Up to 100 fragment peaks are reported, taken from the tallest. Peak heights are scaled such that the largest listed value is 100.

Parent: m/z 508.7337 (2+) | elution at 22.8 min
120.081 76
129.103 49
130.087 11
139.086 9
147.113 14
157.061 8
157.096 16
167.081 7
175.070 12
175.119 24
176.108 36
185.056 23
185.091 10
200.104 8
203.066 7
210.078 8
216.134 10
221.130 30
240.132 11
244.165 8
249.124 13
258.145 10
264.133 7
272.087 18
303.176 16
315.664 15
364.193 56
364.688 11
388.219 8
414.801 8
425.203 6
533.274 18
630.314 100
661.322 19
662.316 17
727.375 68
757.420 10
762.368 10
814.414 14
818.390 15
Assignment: DSSPPTEQR (very high)
Modified residues: none; Formula: C40H65N13O18; Theoretical neutral mass: 1015.4571 Da; Share of listed intensity explained: 50%; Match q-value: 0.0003; Organism: Rattus norvegicus; Measured neutral mass: 1015.453 Da; Residues the ladder does not order: D1-S2, T6-E7
Interpreted peaks: 157.10 [int SP-28], 167.08 [int SP-18], 175.07 [a2], 175.12 [y1], 185.06 [b2-18], 185.09 [int SP], 203.07 [b2], 272.09 [b3-18], 303.18 [y2], 315.66 [y5^2], 364.19 [y6^2], 425.20 [int PPTE], 533.27 [y4], 630.31 [y5], 727.38 [y6], 814.41 [y7]

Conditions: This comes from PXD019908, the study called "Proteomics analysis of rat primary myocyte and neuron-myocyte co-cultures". In terms of species, the sample is from Rattus norvegicus. The study asks how sympathetic neurons affect cardiomyocyte network dynamics and conduction, using neonatal rat cardiomyocyte monocultures and sympathetic stellate neuron–cardiomyocyte co-cultures. Label-free proteomics compared co-cultures with myocyte monocultures. Only the co-culture runs are in this set. Recorded for this sample: material: neonatal cardiomyocyte and sympathetic neuron co-culture cells; treatment: co-culture with sympathetic stellate neurons. Digestion protease: trypsin. These spectra were measured on Q Exactive.